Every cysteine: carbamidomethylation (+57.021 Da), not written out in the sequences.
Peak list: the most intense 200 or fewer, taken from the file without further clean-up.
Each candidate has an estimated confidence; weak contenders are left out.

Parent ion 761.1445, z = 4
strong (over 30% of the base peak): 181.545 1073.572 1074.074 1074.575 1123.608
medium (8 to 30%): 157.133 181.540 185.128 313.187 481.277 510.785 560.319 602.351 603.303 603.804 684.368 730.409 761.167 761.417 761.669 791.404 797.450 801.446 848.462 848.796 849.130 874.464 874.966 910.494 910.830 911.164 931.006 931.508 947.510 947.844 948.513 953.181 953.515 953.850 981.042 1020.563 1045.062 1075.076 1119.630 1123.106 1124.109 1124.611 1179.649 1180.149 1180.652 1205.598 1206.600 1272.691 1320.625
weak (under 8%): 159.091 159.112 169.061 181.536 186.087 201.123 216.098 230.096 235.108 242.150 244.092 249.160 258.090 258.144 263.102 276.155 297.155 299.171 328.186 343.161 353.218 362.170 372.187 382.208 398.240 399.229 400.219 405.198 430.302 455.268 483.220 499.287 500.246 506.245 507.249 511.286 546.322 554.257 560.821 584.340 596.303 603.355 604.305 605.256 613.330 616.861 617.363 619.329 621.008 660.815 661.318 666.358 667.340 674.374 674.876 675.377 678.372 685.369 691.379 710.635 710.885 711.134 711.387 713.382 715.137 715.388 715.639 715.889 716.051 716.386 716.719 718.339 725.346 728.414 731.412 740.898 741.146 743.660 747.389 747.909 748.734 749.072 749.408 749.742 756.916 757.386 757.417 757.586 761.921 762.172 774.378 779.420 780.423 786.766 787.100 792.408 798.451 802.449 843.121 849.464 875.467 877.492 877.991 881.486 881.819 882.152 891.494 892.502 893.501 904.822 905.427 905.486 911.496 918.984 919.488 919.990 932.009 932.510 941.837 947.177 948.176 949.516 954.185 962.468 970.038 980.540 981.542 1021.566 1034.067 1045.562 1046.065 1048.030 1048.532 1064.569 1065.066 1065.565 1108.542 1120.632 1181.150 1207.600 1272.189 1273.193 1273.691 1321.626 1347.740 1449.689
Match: LWHQLTLQVLDFVQDPCFAQGDGLIK, probability 99%
Precursor mass error: +0.3 ppm; Explained intensity: 21%; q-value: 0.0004; Source protein: 26S proteasome non-ATPase regulatory subunit 13 (PSMD13, Q9UNM6); Residues: 33-58; Protein's organism: Homo sapiens; Measured neutral mass: 3040.549 Da; Residues whose order the peaks leave open: L1-L5, G21-D22, G23-K26
Explained peaks:
| m/z | ion |
|---|---|
| 159.091 | immonium W |
| 328.186 | internal VLD |
| 343.161 | internal VQD |
| 362.170 | internal DFV |
| 430.302 | y4 |
| 510.785 | b8++ |
| 511.286 | b8++ isotope |
| 560.319 | b9++ |
| 560.821 | b9++ isotope |
| 584.340 | y6-H2O |
| 602.351 | y6 |
| 603.303 | y11++ |
| 603.355 | y6 isotope |
| 603.804 | y11++ isotope |
| 604.305 | y11++ 2nd isotope |
| 616.861 | b10++ |
| 617.363 | b10++ isotope |
| 660.815 | y12++ |
| 661.318 | y12++ isotope |
| 674.374 | b11++ |
| 674.876 | b11++ isotope |
| 675.377 | b11++ 2nd isotope |
| 678.372 | b5 |
| 713.382 | y7-NH3 |
| 730.409 | y7 |
| 731.412 | y7 isotope |
| 747.909 | b12++ |
| 774.378 | y14++ |
| 779.420 | b6 |
| 780.423 | b6 isotope |
| 797.450 | b13++ |
| 801.446 | y8 |
| 802.449 | y8 isotope |
| 892.502 | b7 |
| 893.501 | b7 isotope |
| 905.427 | y16++ |
| 918.984 | b15++ |
| 919.488 | b15++ isotope |
| 919.990 | b15++ 2nd isotope |
| 948.513 | y9 |
| 949.516 | y9 isotope |
| 1020.563 | b8 |
| 1021.566 | b8 isotope |
| 1108.542 | y10 |
| 1119.630 | b9 |
| 1120.632 | b9 isotope |
| 1205.598 | y11 |
| 1206.600 | y11 isotope |
| 1207.600 | y11 2nd isotope |
| 1320.625 | y12 |
| 1321.626 | y12 isotope |
| 1347.740 | b11 |

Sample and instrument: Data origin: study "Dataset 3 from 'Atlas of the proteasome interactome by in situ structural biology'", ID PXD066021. The sample was prepared from Homo sapiens. Proteasomes in HCT116 cells with a biotin-tagged RPN11 subunit were crosslinked in situ with SDA and UV light. Crosslinked proteasomes were pulled down and analysed by crosslinking mass spectrometry to map interactions. Crosslinked peptides were enriched by size-exclusion and strong cation exchange fractionation. SDA in situ photo-crosslinking, streptavidin pulldown of RPN11-tagged proteasomes, TEV elution, digestion, peptide SEC then SCX fractionation, Orbitrap Eclipse with FAIMS and BoxCar acquisition. Recorded for this sample: strain: HCT116; material: cells; genotype: RPN11 biotin-TEV tagged knock-in; treatment: in situ SDA UV crosslinking. Peptides were produced with trypsin as the protease. Instrument: Orbitrap Eclipse.